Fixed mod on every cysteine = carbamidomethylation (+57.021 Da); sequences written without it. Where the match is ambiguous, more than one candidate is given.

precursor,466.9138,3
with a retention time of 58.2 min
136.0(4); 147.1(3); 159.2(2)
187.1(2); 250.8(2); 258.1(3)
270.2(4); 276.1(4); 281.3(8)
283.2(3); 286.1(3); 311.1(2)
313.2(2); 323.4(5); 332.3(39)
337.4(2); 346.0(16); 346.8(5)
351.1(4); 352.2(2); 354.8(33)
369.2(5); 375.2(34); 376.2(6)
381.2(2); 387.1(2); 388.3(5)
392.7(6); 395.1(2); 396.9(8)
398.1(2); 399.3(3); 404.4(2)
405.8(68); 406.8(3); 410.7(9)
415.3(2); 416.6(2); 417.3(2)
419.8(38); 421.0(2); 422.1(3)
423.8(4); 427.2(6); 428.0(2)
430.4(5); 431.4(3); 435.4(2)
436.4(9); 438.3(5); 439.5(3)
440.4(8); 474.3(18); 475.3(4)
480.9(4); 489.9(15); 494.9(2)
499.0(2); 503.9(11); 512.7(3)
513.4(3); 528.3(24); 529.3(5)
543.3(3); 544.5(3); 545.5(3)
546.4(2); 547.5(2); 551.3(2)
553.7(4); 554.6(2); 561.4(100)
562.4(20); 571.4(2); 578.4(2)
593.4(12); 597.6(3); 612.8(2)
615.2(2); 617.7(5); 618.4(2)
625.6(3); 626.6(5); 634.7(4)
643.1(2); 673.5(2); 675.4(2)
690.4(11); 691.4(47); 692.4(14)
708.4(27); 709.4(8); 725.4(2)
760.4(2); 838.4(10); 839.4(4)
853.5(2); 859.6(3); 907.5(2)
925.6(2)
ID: IREEYFSVVEK - 0.99
Calculated mass: 1397.7191 Da
Bond coverage: 9 of 10
Protein: 5'-nucleotidase (ushA, Q5ZZQ6)
Position in protein: 55-65
Neutral mass: 1397.720 Da
Stretches of unproven order: I1-R2
Peak annotations: 561.4 = y5 | 691.4 = b5 | 419.8 = b6 2+ | 375.2 = y3 | 354.8 = y6 2+ | 708.4 = y6 | 528.3 = b4 | 474.3 = y4 | 692.4 = b5 M+1 | 690.4 = y6-H2O | 503.9 = b8-H2O 2+ | 838.4 = b6 | 410.7 = b6-H2O 2+ | 436.4 = y7 2+ | 709.4 = y6 M+1 | 281.3 = y5 2+ | 376.2 = y3 M+1 | 529.3 = b4 M+1 | 270.2 = b2 | 475.3 = y4 M+1 | 276.1 = y2 | 839.4 = b6 M+1 | 399.3 = b3 | 147.1 = y1 | 512.7 = b8 2+

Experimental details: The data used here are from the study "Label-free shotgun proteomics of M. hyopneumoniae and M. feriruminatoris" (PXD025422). The study's record names Mesomycoplasma hyopneumoniae 232 and Mycoplasma feriruminatoris. Sample details: strain: 232; material: cells; medium: Hayflick medium without glucose with 0.5% sodium pyruvate; time: 48 h growth. Cleavage enzyme: trypsin. Tandem mass spectra were obtained on LTQ Orbitrap Velos by means of CID fragmentation. Fragment m/z values are accurate only to about 0.5.